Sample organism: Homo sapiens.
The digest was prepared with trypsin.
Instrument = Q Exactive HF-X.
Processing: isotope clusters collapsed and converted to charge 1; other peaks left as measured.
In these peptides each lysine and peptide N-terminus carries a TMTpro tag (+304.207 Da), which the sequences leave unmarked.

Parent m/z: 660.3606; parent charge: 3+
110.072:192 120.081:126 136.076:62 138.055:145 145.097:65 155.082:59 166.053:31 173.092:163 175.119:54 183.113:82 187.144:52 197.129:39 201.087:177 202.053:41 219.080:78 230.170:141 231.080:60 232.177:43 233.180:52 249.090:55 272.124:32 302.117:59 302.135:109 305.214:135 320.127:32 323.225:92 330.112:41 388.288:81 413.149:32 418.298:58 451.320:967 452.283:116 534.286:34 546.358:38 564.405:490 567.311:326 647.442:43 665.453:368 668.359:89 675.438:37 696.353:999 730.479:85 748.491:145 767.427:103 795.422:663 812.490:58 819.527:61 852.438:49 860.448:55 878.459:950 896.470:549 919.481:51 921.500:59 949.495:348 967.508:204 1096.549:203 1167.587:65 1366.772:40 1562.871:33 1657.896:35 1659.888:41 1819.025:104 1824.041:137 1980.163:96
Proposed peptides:
  FDEVTAEAM(ox)TLK, confident, 99%
PTMs: oxidation on M9 | Formula: C75[13C]14H145N15[15N]4O28S | Theoretical neutral mass: 1978.0578 Da | Mass error: +1.1 ppm | Intensity explained: 79% | Protein: Titin (TTN, Q8WZ42) | Protein's organism: Homo sapiens | Order not shown by the fragments: none
Identified fragments: Imm-F (120.081) | internal-TA-CO (145.097) | internal-TA-H2O (155.082) | internal-TA (173.092) | internal-AE (201.087) | internal-AM(ox) (219.080) | internal-M(ox)T-H2O (231.080) | internal-M(ox)T (249.090) | internal-AEA (272.124) | internal-AM(ox)T-H2O (302.117) | internal-TAE (302.135) | whole tag (305.214) | internal-AM(ox)T (320.127) | y1 (451.320) | b1 (452.283) | y2 (564.405) | b2 (567.311) | y3-H2O (647.442) | y3 (665.453) | a3 (668.359) | b3 (696.353) | y4-CH4SO (748.491) | a4 (767.427) | b4 (795.422) | y4 (812.490) | y5-CH4SO (819.527) | b5-H2O (878.459) | b5 (896.470) | b6-H2O (949.495) | b6 (967.508) | b7 (1096.549) | b8 (1167.587)